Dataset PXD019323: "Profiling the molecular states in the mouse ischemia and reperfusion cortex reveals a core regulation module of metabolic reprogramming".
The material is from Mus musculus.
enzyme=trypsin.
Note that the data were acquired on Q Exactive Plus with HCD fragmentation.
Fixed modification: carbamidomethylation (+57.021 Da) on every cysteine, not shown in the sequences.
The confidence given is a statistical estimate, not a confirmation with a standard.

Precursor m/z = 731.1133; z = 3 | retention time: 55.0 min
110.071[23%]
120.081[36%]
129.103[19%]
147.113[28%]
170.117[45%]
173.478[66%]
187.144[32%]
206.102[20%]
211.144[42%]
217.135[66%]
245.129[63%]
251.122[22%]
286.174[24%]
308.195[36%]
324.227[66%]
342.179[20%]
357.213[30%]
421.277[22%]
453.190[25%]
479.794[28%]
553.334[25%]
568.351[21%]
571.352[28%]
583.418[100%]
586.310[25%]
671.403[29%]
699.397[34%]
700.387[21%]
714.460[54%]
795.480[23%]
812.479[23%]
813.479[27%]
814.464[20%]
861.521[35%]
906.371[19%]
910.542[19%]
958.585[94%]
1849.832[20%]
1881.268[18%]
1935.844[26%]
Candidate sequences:
1. LTAAK(hib)LEPPLIPFMPLLIK	90%
Modifications: hydroxyisobutyrylation on K5
Elemental formula: C107H179N21O25S
Error: +3.6 ppm
Bonds covered: 11 of 18
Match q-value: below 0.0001
Protein: Rap guanine nucleotide exchange factor 4 (Rapgef4, Q9EQZ6)
Position in protein: 911-929
Organism: Mus musculus
Fragment ions:
110.071[23%] [n/a]
120.081[36%] [imm. F]
129.103[19%] [y1-H2O]
147.113[28%] [y1]
170.117[45%] [n/a]
173.478[66%] [n/a]
187.144[32%] [y3++]
206.102[20%] [n/a]
211.144[42%] [internal PL]
217.135[66%] [internal PF-CO]
245.129[63%] [internal PF]
251.122[22%] [n/a]
286.174[24%] [b3]
308.195[36%] [internal PPL]
324.227[66%] [internal PLI]
342.179[20%] [n/a]
357.213[30%] [b4]
421.277[22%] [n/a]
453.190[25%] [n/a]
479.794[28%] [y8++]
553.334[25%] [b5-H2O]
568.351[21%] [internal PLIPF]
571.352[28%] [b5]
583.418[100%] [y5]
586.310[25%] [internal PFMPL]
671.403[29%] [n/a]
699.397[34%] [n/a]
700.387[21%] [n/a]
714.460[54%] [y6]
795.480[23%] [n/a]
812.479[23%] [n/a]
813.479[27%] [b7]
814.464[20%] [n/a]
861.521[35%] [y7]
906.371[19%] [n/a]
910.542[19%] [b8]
958.585[94%] [y8]
1849.832[20%] [n/a]
1881.268[18%] [n/a]
1935.844[26%] [n/a]